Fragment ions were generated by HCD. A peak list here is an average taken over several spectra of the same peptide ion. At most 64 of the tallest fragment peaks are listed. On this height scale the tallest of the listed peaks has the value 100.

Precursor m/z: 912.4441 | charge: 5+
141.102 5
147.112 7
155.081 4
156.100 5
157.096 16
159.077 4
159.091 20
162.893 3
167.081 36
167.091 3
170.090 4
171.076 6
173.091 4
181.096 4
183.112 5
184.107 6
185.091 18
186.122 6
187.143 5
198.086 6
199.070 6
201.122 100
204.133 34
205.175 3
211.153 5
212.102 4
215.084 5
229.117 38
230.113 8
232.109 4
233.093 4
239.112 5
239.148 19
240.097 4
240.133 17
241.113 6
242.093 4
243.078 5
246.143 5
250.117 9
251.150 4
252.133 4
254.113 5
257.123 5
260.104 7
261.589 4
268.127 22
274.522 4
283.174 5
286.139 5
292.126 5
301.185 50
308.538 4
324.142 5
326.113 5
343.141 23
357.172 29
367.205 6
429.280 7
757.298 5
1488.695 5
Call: DIQMTQSPSTLSASVGDRVTITC(+57.02)SASSRVGYMHWYQQKPGK
Match confidence: toss-up
Other possibilities: n/a
Peaks accounted for: 147.112: y1, 204.133: y2, 301.185: y3, 429.280: y4, 229.117: b2, 357.172: b3, 186.122: y2-H2O, 283.174: y3-H2O, 201.122: a2, 155.081: internal-PG, 157.096: internal-VG, 159.077: internal-SA, 167.081: internal-SP-H2O, 185.091: internal-SP, 212.102: internal-TQ-H2O, 215.084: internal-MT-H2O, 230.113: internal-TQ, 232.109: internal-QM-CO, 233.093: internal-MT, 257.123: internal-QQ, 260.104: internal-QM, 268.127: internal-PST-H2O, 286.139: internal-PST, 292.126: internal-YQ, 324.142: internal-HW, 159.091: immonium W